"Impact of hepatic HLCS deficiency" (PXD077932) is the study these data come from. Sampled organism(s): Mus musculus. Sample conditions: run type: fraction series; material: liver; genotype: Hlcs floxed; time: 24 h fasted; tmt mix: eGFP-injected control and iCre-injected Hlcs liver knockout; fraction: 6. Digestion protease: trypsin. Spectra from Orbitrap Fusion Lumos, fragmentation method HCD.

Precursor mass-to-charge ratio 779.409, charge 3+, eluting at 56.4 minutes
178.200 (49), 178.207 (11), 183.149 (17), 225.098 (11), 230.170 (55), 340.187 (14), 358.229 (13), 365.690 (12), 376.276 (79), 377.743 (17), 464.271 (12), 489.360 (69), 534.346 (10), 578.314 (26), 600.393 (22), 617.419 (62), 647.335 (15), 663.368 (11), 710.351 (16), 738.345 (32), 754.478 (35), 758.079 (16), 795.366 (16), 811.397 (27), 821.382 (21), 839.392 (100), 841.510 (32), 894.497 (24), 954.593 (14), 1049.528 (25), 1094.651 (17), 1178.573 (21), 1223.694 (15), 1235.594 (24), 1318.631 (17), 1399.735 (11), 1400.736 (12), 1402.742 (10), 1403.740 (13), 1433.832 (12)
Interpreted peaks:
| m/z | ion |
|---|---|
| 225.10 | internal SH |
| 230.17 | tag ion |
| 340.19 | internal PIE |
| 376.28 | y1 |
| 377.74 | y4++ |
| 464.27 | b2 |
| 489.36 | y2 |
| 578.31 | b3 |
| 600.39 | y3-NH3 |
| 617.42 | y3 |
| 710.35 | a4 |
| 738.35 | b4 |
| 754.48 | y4 |
| 758.08 | precursor-CH4SO+++ |
| 811.40 | a5 |
| 821.38 | b5-H2O |
| 839.39 | b5 |
| 841.51 | y5 |
| 954.59 | y6 |
| 1049.53 | b7 |
| 1094.65 | y8-CH4SO |
| 1178.57 | b8 |
| 1223.69 | y9-CH4SO |
| 1235.59 | b9 |
| 1318.63 | b10-CH4SO |
| 1433.83 | y11-CH4SO |
Match: [TMT6plex]-SFNC[Carbamidomethyl]TPIEGM[Oxidation]LSHQLK[TMT6plex]
Probability: 99%
Close rivals: none
Modifications: a TMT 6/10/11-plex tag on the N-terminus, carbamidomethylation on C4, oxidation on M10 and a TMT 6/10/11-plex tag on K16; Formula: C96[13C]8H168N24[15N]2O30S2; Monoisotopic mass: 2335.2070 Da; Protein match: Proliferation-associated protein 2G4 (Pa2g4, P50580); Residues: 176-191; Neutral mass: 2335.205 Da; Specificity: one end was not made by the enzyme; Order not shown by the fragments: S1-F2, P6-I7